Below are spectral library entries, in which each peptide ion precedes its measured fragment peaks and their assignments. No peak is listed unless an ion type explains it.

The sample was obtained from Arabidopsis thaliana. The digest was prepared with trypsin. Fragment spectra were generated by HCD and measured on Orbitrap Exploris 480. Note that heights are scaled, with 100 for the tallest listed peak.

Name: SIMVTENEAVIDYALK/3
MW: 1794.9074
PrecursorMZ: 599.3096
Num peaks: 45
129.102 15 y1-H2O
130.087 11 y1-NH3
136.076 15 immonium Y
143.118 6 internal-AV-CO
147.113 15 y1
171.113 4 internal-AV
173.129 100 a2
185.129 4 internal-AL
185.166 5 internal-VI-CO
201.124 48 b2
203.103 5 internal-TE-CO
203.122 14 internal-MV-CO
213.088 4 internal-TE-H2O
213.159 3 internal-VI
226.083 5 internal-EN-H2O
231.099 6 internal-TE
231.117 11 internal-MV
235.108 6 internal-YA
244.094 13 internal-EN
251.104 3 internal-DY-CO
260.198 14 y2
279.099 5 internal-DY
314.154 5 b3-H2O
315.131 5 internal-NEA
328.188 4 internal-VID
331.236 9 y3
332.165 26 b3
345.141 8 internal-TEN
350.135 15 internal-DYA
392.183 9 internal-IDY
403.237 5 a4
431.232 5 b4
463.220 12 internal-IDYA
474.185 5 internal-TENE
494.299 16 y4
532.279 5 b5
609.325 24 y5
722.409 57 y6
821.477 41 y7
892.515 20 y8
904.409 6 b8
1021.559 6 y9
1057.499 3 b10-NH3
1135.606 8 y10
1264.645 4 y11
Confidence: high, 99%

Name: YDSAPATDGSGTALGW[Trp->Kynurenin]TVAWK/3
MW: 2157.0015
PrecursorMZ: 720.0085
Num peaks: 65
129.103 8 y1-H2O
130.086 10 y1-NH3
131.082 5 internal-SA-CO
136.076 89 immonium Y
141.066 3 internal-SA-H2O
141.103 10 internal-AP-CO
145.097 3 internal-AT-CO
147.113 21 y1
157.134 7 internal-AL-CO
159.077 4 internal-SA
159.092 16 immonium W
169.098 17 internal-AP
171.113 3 internal-LG
173.092 4 internal-AT
185.129 3 internal-AL
201.124 4 internal-TV
248.103 5 internal-GW[Trp->Kynurenin]
251.103 25 a2
252.135 6 internal-PAT-H2O
256.093 6 internal-DSA-H2O
258.124 5 internal-AW
270.146 11 internal-PAT
272.162 3 internal-TVA
274.104 5 internal-DSA
279.098 46 b2
316.166 3 y2-NH3
331.142 5 internal-GW[Trp->Kynurenin]T-H2O
333.193 34 y2
348.120 36 b3-H2O
349.152 6 internal-GW[Trp->Kynurenin]T
361.187 3 internal-LGW[Trp->Kynurenin]
366.130 29 b3
385.173 23 internal-PATD
404.230 36 y3
409.171 5 a4
419.157 21 b4-H2O
437.168 10 b4
442.195 6 internal-PATDG
462.235 3 internal-LGW[Trp->Kynurenin]T
503.299 13 y4
529.226 5 internal-PATDGS
587.249 3 b6-H2O
604.347 23 y5
605.258 5 b6
706.299 4 b7
794.421 17 y6
821.331 3 b8
833.432 6 y7-H2O
851.443 100 y7
861.434 6 y17^2+
964.527 41 y8
965.393 3 b10
1004.395 3 b11-H2O
1022.406 4 b11
1035.565 20 y9
1105.446 10 b12-H2O
1123.459 4 b12
1136.614 5 y10
1175.626 4 y11-H2O
1176.482 6 b13-H2O
1193.636 9 y11
1194.489 4 b13
1319.679 4 y13-H2O
1337.685 5 y13
1452.716 4 y14
Confidence: fairly high, 90%